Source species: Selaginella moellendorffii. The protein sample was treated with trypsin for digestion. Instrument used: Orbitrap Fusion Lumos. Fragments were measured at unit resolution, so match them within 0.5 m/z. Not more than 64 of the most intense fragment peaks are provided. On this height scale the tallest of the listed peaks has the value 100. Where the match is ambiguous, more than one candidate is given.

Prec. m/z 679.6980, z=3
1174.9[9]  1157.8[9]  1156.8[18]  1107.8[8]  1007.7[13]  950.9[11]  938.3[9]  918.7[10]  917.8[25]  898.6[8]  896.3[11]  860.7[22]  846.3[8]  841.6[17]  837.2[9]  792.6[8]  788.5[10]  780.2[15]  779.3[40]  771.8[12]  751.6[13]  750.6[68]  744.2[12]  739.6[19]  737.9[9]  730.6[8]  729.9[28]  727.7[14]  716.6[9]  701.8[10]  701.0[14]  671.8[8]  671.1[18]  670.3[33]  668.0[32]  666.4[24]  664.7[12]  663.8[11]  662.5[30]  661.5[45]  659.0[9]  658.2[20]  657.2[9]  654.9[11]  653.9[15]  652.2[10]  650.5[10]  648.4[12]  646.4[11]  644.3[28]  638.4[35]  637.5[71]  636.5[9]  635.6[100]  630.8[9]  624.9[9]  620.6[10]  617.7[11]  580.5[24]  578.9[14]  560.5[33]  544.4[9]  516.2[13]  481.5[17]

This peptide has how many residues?
Length: 19 residues.

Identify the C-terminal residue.
Lysine, symbol K.

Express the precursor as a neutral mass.
It comes to 2036.072 Da, via (m/z − 1.00728) × 3.

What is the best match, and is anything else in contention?
SM[+15.9949]IIVPEMIGSIIGVYNGK, strong; else SMIIVPEM[+15.9949]IGSIIGVYNGK, very weak
Same sequence; the site is what is uncertain.

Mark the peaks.
y4: 481.5
b9^2: 516.2
b10^2: 544.4
b5: 560.5
y5: 580.5
b12-H2O^2: 635.6
y6: 637.5
y6+i: 638.4
b13^2: 701.0
b14^2: 729.9
y14^2: 739.6
y7: 750.6
y7+i: 751.6
b15^2: 779.3
b16^2: 860.7
b17^2: 917.8
y10: 1007.7

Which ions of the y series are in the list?
y4, y5, y6, y7, y10 and y14.

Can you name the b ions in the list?
b5, b9, b10, b13, b14, b15, b16 and b17.